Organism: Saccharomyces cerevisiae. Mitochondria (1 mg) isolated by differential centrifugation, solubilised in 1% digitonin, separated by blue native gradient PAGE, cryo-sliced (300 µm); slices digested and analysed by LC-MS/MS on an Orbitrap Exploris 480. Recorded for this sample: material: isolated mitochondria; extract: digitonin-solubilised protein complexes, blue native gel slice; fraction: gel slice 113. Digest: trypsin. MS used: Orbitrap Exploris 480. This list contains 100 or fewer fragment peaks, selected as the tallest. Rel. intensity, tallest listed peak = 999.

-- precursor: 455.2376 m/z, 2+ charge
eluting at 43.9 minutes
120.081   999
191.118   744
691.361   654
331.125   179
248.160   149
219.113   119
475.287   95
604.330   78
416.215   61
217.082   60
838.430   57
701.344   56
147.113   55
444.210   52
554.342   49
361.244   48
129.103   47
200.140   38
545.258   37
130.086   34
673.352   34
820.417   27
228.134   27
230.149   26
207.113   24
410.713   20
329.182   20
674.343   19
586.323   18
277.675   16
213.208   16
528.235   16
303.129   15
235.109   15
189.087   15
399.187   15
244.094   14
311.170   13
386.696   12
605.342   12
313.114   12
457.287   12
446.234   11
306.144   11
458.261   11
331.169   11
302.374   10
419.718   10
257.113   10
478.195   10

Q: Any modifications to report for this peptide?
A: No reportable modification.

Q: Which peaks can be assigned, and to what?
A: 147.113 [y1] | 248.160 [y2] | 361.244 [y3] | 475.287 [y4] | 604.330 [y5] | 691.361 [y6] | 838.430 [y7] | 419.718 [y7^2+] | 219.113 [b2] | 306.144 [b3] | 129.103 [y1-H2O] | 130.086 [y1-NH3] | 230.149 [y2-H2O] | 458.261 [y4-NH3] | 586.323 [y5-H2O] | 673.352 [y6-H2O] | 820.417 [y7-H2O] | 410.713 [y7-H2O^2+] | 191.118 [a2] | 446.234 [parent-H2O^2+] | 189.087 [int SE-CO] | 200.140 [int NI-CO] | 207.113 [int FS-CO] | 217.082 [int SE] | 228.134 [int NI] | 235.109 [int FS] | 244.094 [int EN] | 311.170 [int NIT-H2O] | 313.114 [int SEN-H2O] | 329.182 [int NIT] | 331.125 [int SEN] | 444.210 [int SENI] | 478.195 [int FSEN] | 120.081 [F immonium]

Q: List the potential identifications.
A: AFSENITK
Match confidence: firm, 99%
Could also be: none in contention

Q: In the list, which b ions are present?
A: b2 and b3.